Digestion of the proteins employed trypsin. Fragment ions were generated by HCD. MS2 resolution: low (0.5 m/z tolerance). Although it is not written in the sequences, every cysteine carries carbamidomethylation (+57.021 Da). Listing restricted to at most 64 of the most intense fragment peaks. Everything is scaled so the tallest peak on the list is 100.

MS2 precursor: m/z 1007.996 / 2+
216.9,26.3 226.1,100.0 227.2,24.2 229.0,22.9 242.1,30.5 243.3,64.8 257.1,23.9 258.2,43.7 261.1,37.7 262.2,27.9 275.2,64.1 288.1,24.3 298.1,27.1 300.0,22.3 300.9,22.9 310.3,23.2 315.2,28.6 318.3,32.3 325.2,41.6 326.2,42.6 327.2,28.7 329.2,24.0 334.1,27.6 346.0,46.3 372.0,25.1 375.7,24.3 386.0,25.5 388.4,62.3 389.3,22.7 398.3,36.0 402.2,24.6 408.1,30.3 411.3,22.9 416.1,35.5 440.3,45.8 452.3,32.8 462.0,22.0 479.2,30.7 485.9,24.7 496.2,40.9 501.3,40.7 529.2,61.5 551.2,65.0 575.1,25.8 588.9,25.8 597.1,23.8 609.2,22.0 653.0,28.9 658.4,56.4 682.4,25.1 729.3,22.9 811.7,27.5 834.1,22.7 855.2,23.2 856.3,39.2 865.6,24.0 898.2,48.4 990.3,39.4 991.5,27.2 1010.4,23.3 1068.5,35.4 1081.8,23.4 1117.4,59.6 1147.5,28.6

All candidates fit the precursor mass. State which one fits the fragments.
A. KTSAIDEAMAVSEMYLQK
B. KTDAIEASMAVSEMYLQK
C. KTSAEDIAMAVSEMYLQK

Result: B, KTDAIEASMAVSEMYLQK. A count of matched b and y ions gives 9 for A, 12 for B and 8 for C.

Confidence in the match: 99%
Peak annotations:
  275.2 y2
  388.4 y3
  551.2 y4
  682.4 y5
  898.2 y7
  1068.5 y9
  416.1 b4
  529.2 b5
  658.4 b6
  729.3 b7
  1117.4 b11
  257.1 y2-18
  389.3 y3+i